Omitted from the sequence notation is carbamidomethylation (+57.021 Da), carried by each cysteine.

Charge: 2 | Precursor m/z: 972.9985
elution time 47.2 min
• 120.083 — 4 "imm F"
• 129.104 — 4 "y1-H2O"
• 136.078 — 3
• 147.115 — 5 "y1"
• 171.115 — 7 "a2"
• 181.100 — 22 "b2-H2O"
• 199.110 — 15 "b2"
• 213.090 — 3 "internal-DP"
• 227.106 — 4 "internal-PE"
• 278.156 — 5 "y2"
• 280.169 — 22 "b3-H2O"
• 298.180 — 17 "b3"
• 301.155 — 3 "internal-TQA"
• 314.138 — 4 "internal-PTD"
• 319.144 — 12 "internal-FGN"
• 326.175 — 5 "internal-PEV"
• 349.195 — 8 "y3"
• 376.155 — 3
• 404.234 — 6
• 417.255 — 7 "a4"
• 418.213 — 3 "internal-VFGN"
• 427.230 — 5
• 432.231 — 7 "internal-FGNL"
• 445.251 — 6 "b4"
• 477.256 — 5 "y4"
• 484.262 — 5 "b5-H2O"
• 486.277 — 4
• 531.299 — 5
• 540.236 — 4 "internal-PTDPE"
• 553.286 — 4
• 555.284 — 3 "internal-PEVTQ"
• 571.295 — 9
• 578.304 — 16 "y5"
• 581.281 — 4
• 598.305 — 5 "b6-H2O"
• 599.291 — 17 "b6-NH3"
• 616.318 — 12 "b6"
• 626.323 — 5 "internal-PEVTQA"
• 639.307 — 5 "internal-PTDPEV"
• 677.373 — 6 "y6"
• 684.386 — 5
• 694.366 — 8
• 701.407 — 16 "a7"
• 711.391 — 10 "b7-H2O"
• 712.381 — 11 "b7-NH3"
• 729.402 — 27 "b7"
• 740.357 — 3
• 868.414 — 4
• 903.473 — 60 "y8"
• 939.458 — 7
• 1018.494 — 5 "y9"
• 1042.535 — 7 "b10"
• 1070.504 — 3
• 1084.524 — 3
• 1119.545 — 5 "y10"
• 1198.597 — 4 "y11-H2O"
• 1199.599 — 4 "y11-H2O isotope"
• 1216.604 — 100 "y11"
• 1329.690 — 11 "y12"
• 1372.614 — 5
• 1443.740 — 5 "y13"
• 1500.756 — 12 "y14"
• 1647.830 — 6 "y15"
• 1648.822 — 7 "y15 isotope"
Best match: PTVFGNLPTDPEVTQAMK, very strong, 99%
Elemental formula: C86H137N21O28S | Monoisotopic mass: 1943.9663 Da | Error: +8.3 ppm | Share of listed intensity explained: 87% | Backbone bonds with an ion: 15 of 17 | Organism: Homo sapiens | Measured neutral mass: 1943.982 Da | Residues whose order the peaks leave open: P1-T2, P11-E12

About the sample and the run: Species of origin: Homo sapiens. Frag. method: HCD.